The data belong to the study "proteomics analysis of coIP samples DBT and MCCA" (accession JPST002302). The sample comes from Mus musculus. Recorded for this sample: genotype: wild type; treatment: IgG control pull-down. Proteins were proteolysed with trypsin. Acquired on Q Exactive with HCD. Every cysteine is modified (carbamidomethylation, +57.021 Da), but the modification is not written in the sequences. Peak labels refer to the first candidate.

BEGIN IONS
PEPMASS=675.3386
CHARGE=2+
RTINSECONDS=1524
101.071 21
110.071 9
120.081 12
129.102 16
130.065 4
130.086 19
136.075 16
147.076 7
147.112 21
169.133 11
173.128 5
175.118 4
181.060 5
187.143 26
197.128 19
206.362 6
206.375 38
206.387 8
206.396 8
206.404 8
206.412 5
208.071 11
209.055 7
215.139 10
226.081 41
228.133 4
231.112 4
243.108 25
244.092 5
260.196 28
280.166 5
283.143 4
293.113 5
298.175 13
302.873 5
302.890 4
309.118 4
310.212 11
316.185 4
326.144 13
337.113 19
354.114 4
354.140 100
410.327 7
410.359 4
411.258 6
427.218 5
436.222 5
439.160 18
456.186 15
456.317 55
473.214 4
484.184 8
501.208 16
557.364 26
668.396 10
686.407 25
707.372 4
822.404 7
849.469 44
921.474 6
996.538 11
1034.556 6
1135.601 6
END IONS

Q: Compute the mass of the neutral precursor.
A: The m/z less the proton mass (1.00728), all multiplied by 2, is 1348.663 Da.

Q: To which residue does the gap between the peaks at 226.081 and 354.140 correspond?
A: The two peaks differ by 128.059; this matches glutamine (Q), residue mass 128.059.

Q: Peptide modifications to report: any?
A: Yes; cyclisation to pyroglutamate on the N-terminus.

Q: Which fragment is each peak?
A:
101.071 → Q immonium
120.081 → F immonium
129.102 → y1-H2O
130.086 → y1-NH3
136.075 → Y immonium
147.112 → y1
169.133 → internal PV-CO
197.128 → internal PV
208.071 → b2-H2O
209.055 → b2-NH3
226.081 → b2
243.108 → internal NQ
260.196 → y2
280.166 → internal TPV-H2O
293.113 → internal YE
298.175 → internal TPV
310.212 → internal PVI
326.144 → a3
337.113 → b3-NH3
354.140 → b3
411.258 → internal TPVI
427.218 → internal ETPV
456.317 → y4
473.214 → a4
484.184 → b4-NH3
501.208 → b4
557.364 → y5
668.396 → y6-H2O
686.407 → y6
849.469 → y7
996.538 → y8

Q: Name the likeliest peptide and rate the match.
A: [Gln->pyro-Glu]-QNQFYETPVIK
Probability correct: 99%
Probable second peptide in the scan: TLTIVDTGIGMTK (2+), giving b2 215.139, b3 316.185, y4 436.222, y7 707.372, y8 822.404, y9 921.474, y10 1034.556, y11 1135.601